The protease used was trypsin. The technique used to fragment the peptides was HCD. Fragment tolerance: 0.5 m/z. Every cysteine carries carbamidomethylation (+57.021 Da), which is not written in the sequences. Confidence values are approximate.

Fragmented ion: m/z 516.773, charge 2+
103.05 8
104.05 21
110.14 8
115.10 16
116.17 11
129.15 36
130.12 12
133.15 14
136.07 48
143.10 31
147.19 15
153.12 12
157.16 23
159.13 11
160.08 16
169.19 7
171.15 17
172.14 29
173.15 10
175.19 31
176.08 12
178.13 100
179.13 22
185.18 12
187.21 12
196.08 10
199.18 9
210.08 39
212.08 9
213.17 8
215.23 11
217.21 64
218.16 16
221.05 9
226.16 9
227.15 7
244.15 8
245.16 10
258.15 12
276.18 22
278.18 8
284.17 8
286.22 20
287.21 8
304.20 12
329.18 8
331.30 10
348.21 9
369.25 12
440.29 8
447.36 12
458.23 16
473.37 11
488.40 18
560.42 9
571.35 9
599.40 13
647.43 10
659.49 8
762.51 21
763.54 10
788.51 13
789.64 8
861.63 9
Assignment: MLEADAAIAK
Estimated confidence: very high
Also possible: none found
Modified residues: none
Calculated monoisotopic mass: 1031.5321 Da
Observed mass: 1031.531 Da
Residues whose order the peaks leave open: M1-L2, A4-D5, I8-A9
Fragment annotation: 147.19 (y1) | 331.30 (y3) | 473.37 (y5) | 659.49 (y7) | 788.51 (y8) | 245.16 (b2) | 560.42 (b5) | 129.15 (y1-H2O) | 571.35 (y6-NH3) | 217.21 (a2) | 789.64 (y8 isotope)